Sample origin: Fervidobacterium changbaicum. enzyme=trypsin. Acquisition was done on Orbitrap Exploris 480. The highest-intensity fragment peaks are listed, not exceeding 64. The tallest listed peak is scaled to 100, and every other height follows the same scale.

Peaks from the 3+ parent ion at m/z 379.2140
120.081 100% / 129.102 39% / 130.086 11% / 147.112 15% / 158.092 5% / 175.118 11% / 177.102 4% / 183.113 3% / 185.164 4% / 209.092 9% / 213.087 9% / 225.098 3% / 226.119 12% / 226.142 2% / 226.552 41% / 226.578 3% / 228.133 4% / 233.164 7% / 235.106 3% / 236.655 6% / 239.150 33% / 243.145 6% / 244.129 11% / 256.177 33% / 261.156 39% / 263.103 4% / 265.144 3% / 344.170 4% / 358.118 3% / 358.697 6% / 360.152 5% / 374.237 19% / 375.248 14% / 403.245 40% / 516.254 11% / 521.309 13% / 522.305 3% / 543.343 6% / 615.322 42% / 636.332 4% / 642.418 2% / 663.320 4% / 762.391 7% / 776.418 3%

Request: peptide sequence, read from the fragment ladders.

Precursor record: m/z 379.2140 | charge 3+ | neutral mass 1134.620 Da.

y series, C-terminal residue first, counted from water plus a proton (19.018):
y1 147.112: +128.094 = K
y2 261.156: +114.044 = N
y3 374.237: +113.081 = L/I
y4 521.309: +147.072 = F
y5 636.332: +115.023 = D
Gap from the last y ion to MH+: 499.30 = a gap (residues unknown)

b ladder as read from the N-terminus, with a proton (1.007) as the base:
b2 256.177: +255.170 = tentatively R + V, order unknown
b3 403.245: +147.068 = F
b5 615.322: +212.077 = tentatively D + P, order unknown
b6 762.391: +147.069 = F
Going from the last b ion to the whole peptide (MH+ minus water): 355.23 = a gap (residues unknown)

Given the precursor mass, the b ion at 403.245 and the y ion at 636.332 break bonds that are 97.06 apart: P

Together the steps give [255.170]FPDFLNK, with each open stretch written as its mass. L is written for L/I.

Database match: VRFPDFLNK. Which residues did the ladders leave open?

255.170 = VR (calculated 255.170)
Its calculated mass is 1134.619 Da, and the precursor gives 1134.620.

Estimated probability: 99%
Assigned peaks: b2-NH3^2+ at 120.081 | y1-H2O at 129.102 | y1-NH3 at 130.086 | y1 at 147.112 | int. PD at 213.087 | int. LN at 228.133 | int. DF-CO at 235.106 | b2-NH3 at 239.150 | y2-H2O at 243.145 | y2-NH3 at 244.129 | b2 at 256.177 | y2 at 261.156 | int. DF at 263.103 | int. FPD at 360.152 | y3 at 374.237 | a3 at 375.248 | b3 at 403.245 | int. RFPD at 516.254 | y4 at 521.309 | b5 at 615.322 | y5 at 636.332 | b6 at 762.391